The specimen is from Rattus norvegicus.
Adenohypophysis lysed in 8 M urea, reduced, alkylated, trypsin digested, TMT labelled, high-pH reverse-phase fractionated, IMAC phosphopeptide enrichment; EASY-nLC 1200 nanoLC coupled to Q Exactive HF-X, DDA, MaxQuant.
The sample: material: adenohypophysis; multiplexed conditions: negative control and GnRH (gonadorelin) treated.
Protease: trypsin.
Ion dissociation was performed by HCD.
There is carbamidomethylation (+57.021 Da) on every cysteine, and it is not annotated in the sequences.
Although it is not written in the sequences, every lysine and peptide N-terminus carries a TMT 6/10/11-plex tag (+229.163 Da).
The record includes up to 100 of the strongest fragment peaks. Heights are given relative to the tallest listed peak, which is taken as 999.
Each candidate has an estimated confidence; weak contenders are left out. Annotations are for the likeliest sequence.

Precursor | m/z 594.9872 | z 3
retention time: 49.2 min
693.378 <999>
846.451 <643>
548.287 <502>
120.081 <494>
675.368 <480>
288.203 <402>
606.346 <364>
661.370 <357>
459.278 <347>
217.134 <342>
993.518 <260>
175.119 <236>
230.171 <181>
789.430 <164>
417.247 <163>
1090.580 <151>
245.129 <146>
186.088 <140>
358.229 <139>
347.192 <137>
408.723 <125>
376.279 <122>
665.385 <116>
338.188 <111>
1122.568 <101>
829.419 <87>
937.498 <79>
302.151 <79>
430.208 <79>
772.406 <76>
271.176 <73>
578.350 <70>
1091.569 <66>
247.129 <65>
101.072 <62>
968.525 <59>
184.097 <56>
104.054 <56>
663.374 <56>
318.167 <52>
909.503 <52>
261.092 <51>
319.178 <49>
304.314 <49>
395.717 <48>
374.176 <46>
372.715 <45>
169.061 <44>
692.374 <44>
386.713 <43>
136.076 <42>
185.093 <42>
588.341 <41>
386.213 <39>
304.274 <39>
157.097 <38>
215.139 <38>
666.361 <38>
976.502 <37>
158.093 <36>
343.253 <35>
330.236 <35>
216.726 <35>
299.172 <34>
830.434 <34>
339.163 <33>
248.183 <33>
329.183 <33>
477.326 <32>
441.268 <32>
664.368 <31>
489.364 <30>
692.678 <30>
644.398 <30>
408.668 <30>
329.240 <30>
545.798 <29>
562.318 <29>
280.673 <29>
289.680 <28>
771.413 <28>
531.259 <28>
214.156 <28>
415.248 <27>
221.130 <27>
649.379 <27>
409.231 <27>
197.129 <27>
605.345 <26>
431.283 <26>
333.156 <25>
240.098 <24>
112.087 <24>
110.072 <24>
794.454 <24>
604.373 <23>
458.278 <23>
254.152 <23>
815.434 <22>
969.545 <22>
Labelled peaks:
y1 +R: 175.12
y2 +I: 288.20
y3 +E: 417.25
y4 +M: 548.29
y5 +I: 661.37
y6 +Q: 789.43
y7 +G: 846.45
y8 +F: 993.52
y9 +P: 1090.58
b1 +Q: 358.23
b2 +T: 459.28
b3 +F: 606.35
b4 +S: 693.38
b6 +PF: 937.50
y1-NH3: 158.09
y2-NH3: 271.18
y4-NH3: 531.26
y6-H2O: 771.41
y6-H2O++: 386.21
y7-NH3: 829.42
b2-H2O: 441.27
b3-H2O: 588.34
b4-H2O: 675.37
b7-H2O: 976.50
a1: 330.24
a2: 431.28
a3: 578.35
a4: 665.39
a6: 909.50
internal SP-CO: 157.10
internal SP: 185.09
internal GQ: 186.09
internal PF-CO: 217.13
internal PF: 245.13
internal ME: 261.09
internal GQI: 299.17
internal PFG: 302.15
internal FGQ: 333.16
internal IME: 374.18
internal PFGQ: 430.21
imm. Q: 101.07
imm. M: 104.05
imm. R-NH3: 112.09
imm. F: 120.08
cleaved tag: 230.17
Sequence: QTFSPFGQIMEIR
Match probability: 99%
Modifications: only the fixed ones; Precursor error: +3.4 ppm; Bonds covered: 12 of 12; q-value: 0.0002; Neutral mass: 1781.940 Da